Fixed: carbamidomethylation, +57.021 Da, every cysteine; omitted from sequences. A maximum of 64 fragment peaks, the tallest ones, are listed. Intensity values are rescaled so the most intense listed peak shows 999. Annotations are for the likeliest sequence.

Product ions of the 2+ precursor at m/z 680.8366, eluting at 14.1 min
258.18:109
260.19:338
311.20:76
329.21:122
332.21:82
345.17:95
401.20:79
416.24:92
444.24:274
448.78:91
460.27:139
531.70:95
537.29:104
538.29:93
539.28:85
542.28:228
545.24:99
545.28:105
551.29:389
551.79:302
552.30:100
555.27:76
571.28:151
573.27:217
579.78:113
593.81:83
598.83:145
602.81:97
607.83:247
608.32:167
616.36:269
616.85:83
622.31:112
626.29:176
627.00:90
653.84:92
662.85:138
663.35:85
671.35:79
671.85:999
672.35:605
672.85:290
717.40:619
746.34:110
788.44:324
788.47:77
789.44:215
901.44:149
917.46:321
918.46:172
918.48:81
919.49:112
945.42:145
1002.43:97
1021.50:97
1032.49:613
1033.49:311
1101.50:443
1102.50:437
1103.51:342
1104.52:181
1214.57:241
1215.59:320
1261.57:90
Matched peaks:
260.19 → y2+
460.27 → y4+
616.36 → y5+
717.40 → y6+
788.44 → y7+
917.46 → y8+
1032.49 → y9+
1103.51 → y10+
602.81 → y11++
1261.57 → y12+
258.18 → b3+
329.21 → b4+
444.24 → b5+
573.27 → b6+
901.44 → b9+
1101.50 → b11+
551.29 → b11++
1214.57 → b12+
607.83 → b12++
311.20 → b4-H2O+
555.27 → b6-H2O+
626.29 → b7-H2O+
416.24 → a5+
545.28 → a6+
671.85 → precursor-H2O++
918.46 → y8+ isotope
1033.49 → y9+ isotope
1104.52 → y10+ isotope
Top hit: VGTADEATRAEIQ
P(correct): 99%
Close rivals: none
Molecular formula: C55H93N17O23
Precursor error: -3.2 ppm
Intensity explained: 58%
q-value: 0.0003
From protein: ATP synthase F(1) complex subunit delta, mitochondrial (ATP5F1D, P30049)
Organism: Homo sapiens
Measured neutral mass: 1359.659 Da
Termini: one end was not made by the enzyme

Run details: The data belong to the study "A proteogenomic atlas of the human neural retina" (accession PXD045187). Organism: Homo sapiens. Experimental condition: material: neural retina; clinical group: healthy (no visual impairment). Digestion enzyme: chymotrypsin. Data were collected on timsTOF Pro 2. Fragment m/z values are accurate only to about 0.5.